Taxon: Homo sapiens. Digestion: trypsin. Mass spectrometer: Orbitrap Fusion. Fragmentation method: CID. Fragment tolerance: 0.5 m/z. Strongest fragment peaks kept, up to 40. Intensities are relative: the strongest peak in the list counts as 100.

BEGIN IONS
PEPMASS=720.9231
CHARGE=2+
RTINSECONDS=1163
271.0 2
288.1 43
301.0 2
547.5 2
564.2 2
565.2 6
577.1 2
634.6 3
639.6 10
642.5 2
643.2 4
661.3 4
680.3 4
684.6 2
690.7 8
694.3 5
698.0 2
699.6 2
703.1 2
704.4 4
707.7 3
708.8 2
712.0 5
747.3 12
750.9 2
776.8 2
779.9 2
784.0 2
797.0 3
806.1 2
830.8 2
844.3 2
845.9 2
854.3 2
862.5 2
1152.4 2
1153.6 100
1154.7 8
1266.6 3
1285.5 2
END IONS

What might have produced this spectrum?
[TMT6plex]-C[Carbamidomethyl]K[TMT6plex]PPPDIR, probable

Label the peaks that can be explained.
1153.6 -> b_6 | 288.1 -> y_2 | 747.3 -> b_2 | 1154.7 -> b_6 13C | 694.3 -> y_6 | 712.0 -> parent-H2O++ | 1266.6 -> b_7

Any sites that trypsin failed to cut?
Zero missed sites.

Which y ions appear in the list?
y2 and y6.

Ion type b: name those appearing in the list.
b2, b6 and b7.